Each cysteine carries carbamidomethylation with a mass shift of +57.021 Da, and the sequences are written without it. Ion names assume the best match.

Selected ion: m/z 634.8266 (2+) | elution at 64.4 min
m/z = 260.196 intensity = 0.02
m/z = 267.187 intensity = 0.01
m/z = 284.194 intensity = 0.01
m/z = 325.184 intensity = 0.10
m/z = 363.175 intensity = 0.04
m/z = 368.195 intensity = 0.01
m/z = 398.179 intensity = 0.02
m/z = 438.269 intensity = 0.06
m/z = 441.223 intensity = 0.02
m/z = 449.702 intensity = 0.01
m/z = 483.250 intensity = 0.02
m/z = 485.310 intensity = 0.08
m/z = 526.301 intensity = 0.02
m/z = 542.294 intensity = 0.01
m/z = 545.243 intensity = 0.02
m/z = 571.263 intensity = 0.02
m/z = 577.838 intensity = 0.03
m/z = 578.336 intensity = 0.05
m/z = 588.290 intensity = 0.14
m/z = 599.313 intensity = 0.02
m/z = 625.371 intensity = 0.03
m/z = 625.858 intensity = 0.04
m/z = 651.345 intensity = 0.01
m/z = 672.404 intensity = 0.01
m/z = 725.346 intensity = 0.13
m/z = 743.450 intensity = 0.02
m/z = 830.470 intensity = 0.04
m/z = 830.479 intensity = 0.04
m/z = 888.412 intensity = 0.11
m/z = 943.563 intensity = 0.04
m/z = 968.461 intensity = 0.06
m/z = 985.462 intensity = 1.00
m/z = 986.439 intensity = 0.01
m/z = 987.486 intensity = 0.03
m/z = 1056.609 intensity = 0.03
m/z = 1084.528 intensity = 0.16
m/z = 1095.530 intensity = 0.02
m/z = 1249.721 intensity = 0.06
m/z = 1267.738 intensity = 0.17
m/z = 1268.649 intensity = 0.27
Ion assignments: 441.223 [y3], 588.290 [y4], 725.346 [y5], 363.175 [y5^2], 888.412 [y6], 985.462 [y7], 1084.528 [y8], 599.313 [y9^2], 284.194 [b3], 483.250 [b8^2], 571.263 [y4-NH3], 526.301 [b5-H2O], 1268.649 [precursor], 398.179 [internal-PYH]
Top hit: ALVPYHFHER - 99%
Modifications: none
Chemical formula: C60H85N17O14
Theoretical neutral mass: 1267.6462 Da
Explained intensity: 66%
Backbone bonds with an ion: 8 of 9
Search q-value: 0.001
Precursor neutral mass: 1267.639 Da

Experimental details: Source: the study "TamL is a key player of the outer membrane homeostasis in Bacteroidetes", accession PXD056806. The sample derives from Flavobacterium johnsoniae. Conditions of this sample: medium: CYE medium. Digestion: trypsin. Data were collected on timsTOF Pro.